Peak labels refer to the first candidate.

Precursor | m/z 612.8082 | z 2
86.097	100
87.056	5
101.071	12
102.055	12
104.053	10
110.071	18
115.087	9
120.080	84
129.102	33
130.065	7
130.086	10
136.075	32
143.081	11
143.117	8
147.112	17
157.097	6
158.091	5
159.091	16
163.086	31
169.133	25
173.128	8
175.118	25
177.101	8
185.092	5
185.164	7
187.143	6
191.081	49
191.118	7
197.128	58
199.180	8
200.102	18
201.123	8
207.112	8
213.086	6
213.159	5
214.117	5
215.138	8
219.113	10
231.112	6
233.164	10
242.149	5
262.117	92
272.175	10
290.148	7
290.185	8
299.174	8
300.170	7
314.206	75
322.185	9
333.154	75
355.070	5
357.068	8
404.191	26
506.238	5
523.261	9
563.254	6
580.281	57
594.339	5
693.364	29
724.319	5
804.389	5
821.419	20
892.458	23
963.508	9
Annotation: 175.118 y1, 322.185 y2, 523.261 y4, 580.281 y5, 693.364 y6, 821.419 y7, 892.458 y8, 191.081 b1, 262.117 b2, 333.154 b3, 404.191 b4, 158.091 y1-17, 506.238 y4-17, 563.254 y5-17, 804.389 y7-17, 163.086 a1, 115.087 internal AA-28, 143.081 internal AA, 200.102 internal AQ, 214.117 internal AAA, 242.149 internal QI, 86.097 Imm-L/I, 87.056 Imm-N, 101.071 Imm-Q, 120.080 Imm-F
Matches:
- [Carbamyl]-FAAAQIGNSFR, near certain, 99%
Modifications: carbamylation on the N-terminus; Molecular formula: C54H81N17O16; Precursor error: -2.3 ppm; Matched intensity: 59%; Protein: Glycine--tRNA ligase (GARS1, P41250); Precursor neutral mass: 1223.602 Da; Order not shown by the fragments: N8-S9

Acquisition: Material from Homo sapiens was analysed. Recorded for this sample: material: glioblastoma cell line cells. The spectra were recorded with HCD fragmentation.